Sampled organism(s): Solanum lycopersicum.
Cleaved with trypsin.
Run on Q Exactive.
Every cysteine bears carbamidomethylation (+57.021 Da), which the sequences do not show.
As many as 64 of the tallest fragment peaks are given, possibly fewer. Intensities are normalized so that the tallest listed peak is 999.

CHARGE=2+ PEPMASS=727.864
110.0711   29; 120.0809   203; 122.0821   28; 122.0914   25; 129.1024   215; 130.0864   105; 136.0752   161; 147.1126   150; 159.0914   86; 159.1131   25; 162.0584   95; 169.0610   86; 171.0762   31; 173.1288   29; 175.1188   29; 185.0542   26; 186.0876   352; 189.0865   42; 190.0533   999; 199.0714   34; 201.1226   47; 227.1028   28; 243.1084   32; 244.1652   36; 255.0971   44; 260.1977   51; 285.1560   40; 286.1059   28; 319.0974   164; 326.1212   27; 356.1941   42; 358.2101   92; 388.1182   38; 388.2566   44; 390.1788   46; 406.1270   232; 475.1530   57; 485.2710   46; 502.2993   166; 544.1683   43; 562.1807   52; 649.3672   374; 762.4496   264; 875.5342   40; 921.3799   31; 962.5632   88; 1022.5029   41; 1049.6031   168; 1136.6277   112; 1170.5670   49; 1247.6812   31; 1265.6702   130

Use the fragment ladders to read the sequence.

The precursor is at m/z 727.864, its charge is 2+, and its neutral mass is 1453.713 Da.

We read the y series from the C-terminus, starting from water plus a proton (19.018):
y1 147.1126: +128.0948 = K
y2 260.1977: +113.0851 = L/I
y3 388.2566: +128.0589 = Q
y4 502.2993: +114.0427 = N
y5 649.3672: +147.0679 = F
y6 762.4496: +113.0824 = L/I
y7 875.5342: +113.0846 = L/I
y8 962.5632: +87.0290 = S
y9 1049.6031: +87.0399 = S
y10 1136.6277: +87.0246 = S
y11 1265.6702: +129.0425 = E
Last y -> MH+ (whole peptide): 189.05 = M(+15.99) with the terminal +42.01

The b ions, taken from the N-terminus, build up from a proton (1.007):
b1 190.0533: +189.0460 = M(+15.99) with the terminal +42.01
b2 319.0974: +129.0441 = E
b3 406.1270: +87.0296 = S

(+42.01)-M(+15.99)ESSSLLFNQLK, calculated mass 1453.712 Da, is the peptide that was matched. The mass differences alone cannot distinguish L from I.

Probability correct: 0.99
Peaks accounted for:
| m/z | ion |
|---|---|
| 147.11 | y1+ |
| 260.20 | y2+ |
| 388.26 | y3+ |
| 502.30 | y4+ |
| 649.37 | y5+ |
| 762.45 | y6+ |
| 875.53 | y7+ |
| 962.56 | y8+ |
| 1049.60 | y9+ |
| 1136.63 | y10+ |
| 1265.67 | y11+ |
| 190.05 | b1+ |
| 319.10 | b2+ |
| 406.13 | b3+ |
| 129.10 | y1-H2O+ |
| 130.09 | y1-NH3+ |
| 485.27 | y4-NH3+ |
| 255.10 | b2-CH4SO+ |
| 388.12 | b3-H2O+ |
| 475.15 | b4-H2O+ |
| 562.18 | b5-H2O+ |
| 162.06 | a1+ |
| 173.13 | int(SL-CO) |
| 201.12 | int(SL) |
| 243.11 | int(NQ) |
| 356.19 | int(NQL) |
| 390.18 | int(FNQ) |
| 120.08 | F immonium |